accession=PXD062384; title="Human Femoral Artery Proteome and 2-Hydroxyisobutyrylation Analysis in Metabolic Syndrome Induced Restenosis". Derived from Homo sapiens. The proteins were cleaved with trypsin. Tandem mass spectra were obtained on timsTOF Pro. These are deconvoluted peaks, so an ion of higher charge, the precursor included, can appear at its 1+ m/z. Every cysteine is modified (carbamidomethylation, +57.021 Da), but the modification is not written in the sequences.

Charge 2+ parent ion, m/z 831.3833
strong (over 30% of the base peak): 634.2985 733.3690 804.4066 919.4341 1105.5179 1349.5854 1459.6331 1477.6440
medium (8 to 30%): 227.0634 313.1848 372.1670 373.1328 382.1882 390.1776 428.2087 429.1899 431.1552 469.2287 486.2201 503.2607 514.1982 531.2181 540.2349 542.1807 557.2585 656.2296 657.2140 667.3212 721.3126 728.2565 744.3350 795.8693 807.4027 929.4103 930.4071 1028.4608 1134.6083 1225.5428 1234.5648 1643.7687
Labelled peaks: 390.1776: y3 +HSF | 503.2607: y4 +L | 634.2985: y5 +M | 733.3690: y6 +V | 804.4066: y7 +A | 919.4341: y8 +D | 1105.5179: y9 +W | 1234.5648: y10 +E | 1349.5854: y11 +D | 1477.6440: y12 +Q | 795.8693: y13²⁺ +L | 313.1848: b3 +ALQ | 428.2087: b4 +D | 557.2585: b5 +E | 929.4103: b8 +WDA | 1028.4608: b9 +V | 372.1670: y3-H2O | 1459.6331: y12-H2O | 540.2349: b5-NH3 | 373.1328: int. QDE | 382.1882: int. MLH | 431.1552: int. DEW | 486.2201: int. LQDE
Best candidate: ALQDEWDAVMLHSF
P(correct): 0.99
Chemical formula: C75H108N18O23S
Bond coverage: 11 of 13
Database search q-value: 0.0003
From protein: Pre-mRNA-processing factor 19 (PRPF19, Q9UMS4)
Protein positions: 77-90
Species: Homo sapiens
Specificity: one end was not made by the enzyme